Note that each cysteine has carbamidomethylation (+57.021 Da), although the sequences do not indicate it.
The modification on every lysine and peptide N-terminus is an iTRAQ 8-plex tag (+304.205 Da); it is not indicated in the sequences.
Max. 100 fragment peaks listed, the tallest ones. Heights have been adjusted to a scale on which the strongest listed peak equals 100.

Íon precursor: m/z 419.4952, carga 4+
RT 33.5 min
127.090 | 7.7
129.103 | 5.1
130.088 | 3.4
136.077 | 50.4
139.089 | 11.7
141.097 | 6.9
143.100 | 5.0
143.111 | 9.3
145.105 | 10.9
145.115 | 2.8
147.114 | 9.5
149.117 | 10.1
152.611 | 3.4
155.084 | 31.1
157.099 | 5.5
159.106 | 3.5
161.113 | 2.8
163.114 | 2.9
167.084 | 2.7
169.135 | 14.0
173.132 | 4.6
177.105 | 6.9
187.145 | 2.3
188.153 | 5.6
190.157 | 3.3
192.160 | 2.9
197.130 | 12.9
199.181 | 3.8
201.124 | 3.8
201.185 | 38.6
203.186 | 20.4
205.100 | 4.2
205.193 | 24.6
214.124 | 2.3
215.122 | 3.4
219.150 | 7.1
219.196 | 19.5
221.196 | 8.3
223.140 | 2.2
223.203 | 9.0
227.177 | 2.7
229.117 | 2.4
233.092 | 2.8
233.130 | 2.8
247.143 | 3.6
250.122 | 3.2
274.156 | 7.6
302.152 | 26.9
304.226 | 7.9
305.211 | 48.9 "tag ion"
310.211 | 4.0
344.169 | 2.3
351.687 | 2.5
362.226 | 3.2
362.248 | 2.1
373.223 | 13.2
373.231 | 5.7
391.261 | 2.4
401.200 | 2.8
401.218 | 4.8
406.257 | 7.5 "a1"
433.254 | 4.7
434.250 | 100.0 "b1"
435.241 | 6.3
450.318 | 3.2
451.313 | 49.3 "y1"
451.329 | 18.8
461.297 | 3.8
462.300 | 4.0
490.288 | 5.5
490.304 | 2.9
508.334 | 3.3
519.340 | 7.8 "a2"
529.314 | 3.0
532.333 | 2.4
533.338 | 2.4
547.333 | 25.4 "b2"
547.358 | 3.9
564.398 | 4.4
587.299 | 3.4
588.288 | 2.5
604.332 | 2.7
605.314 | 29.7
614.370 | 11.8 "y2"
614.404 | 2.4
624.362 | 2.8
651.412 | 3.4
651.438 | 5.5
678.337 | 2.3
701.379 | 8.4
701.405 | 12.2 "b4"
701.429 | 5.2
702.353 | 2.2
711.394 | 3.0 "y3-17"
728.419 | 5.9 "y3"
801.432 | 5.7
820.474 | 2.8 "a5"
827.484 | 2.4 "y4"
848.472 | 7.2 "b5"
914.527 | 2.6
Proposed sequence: ELPGFVNYK (99%)
Mods: only the fixed ones
Theoretical neutral mass: 1673.9602 Da
Precursor mass error: -5.1 ppm
Backbone bonds with an ion: 7 of 8
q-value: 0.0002
Protein: Interferon-induced GTP-binding protein Mx1 (MX1, A0ABI7XYM1)
Position in protein: 504-512
Neutral mass: 1673.952 Da

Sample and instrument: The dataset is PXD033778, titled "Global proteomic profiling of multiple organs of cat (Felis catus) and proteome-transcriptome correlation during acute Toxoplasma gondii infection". Sample species: Felis catus. Sample details: time: 7 days post-infection. Digestion protease: trypsin. Instrument: TripleTOF 5600.